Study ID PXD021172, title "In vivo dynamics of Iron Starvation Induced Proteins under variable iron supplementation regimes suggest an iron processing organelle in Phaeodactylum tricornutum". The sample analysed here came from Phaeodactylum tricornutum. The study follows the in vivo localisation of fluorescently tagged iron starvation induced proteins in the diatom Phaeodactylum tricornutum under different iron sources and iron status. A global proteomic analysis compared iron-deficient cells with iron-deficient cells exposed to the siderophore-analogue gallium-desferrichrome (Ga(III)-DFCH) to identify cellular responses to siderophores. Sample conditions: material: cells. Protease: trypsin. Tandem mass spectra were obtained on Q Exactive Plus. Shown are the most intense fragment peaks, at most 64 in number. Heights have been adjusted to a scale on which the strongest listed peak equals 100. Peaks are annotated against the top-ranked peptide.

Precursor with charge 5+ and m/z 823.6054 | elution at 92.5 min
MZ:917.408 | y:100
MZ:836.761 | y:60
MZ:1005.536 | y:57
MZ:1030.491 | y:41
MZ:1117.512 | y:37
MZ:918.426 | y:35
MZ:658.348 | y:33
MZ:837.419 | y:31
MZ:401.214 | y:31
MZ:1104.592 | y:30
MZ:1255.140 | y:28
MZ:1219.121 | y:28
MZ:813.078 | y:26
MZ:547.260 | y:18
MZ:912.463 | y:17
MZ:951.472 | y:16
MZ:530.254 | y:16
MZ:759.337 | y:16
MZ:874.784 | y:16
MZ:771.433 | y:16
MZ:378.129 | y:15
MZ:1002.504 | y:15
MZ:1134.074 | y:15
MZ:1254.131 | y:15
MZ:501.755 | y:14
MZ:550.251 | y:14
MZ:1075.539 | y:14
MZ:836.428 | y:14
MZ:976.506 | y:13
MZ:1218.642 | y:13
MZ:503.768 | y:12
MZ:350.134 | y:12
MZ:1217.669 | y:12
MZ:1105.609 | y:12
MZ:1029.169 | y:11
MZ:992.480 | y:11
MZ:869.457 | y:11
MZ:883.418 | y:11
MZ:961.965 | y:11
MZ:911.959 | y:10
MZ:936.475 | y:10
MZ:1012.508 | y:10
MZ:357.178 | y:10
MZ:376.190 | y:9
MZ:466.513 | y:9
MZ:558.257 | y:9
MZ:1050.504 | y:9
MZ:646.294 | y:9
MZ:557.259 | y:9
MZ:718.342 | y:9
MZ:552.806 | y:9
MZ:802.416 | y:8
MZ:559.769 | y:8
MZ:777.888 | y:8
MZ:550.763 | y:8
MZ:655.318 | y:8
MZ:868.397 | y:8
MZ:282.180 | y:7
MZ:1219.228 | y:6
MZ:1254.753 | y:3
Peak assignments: 401.214 = y3 +PER, 530.254 = y4 +E, 658.348 = y5 +K, 771.433 = y6 +L, 1005.536 = y8 +SF, 1104.592 = y9 +V, 552.806 = y9(2+), 1217.669 = y10 +I, 911.959 = y15(2+), 1254.131 = y22(2+), 836.428 = y22(3+), 912.463 = y24(3+) +DI, 547.260 = b4, 759.337 = b6 +PD, 917.408 = b8 +TG, 1030.491 = b9 +I, 1117.512 = b10 +S, 868.397 = b16(2+), 550.763 = b10-NH3(2+), 350.134 = internal-SFD, 357.178 = internal-DIAG, 378.129 = internal-FDD
Peptide candidates:
  FDQRPDTGISFDDIAGIDEAKAEFEEIVSFLKEPER | 90%
Precursor error: +1.2 ppm
Share of listed intensity explained: 49%
Backbone bonds with an ion: 16 of 35
Protein's organism: Phaeodactylum tricornutum
Order not shown by the fragments: F1-R4, P5-D6, T7-G8, F11-D12, D13-I14, A15-G16, I17-K21, A22-E26, S29-F30, P34-R36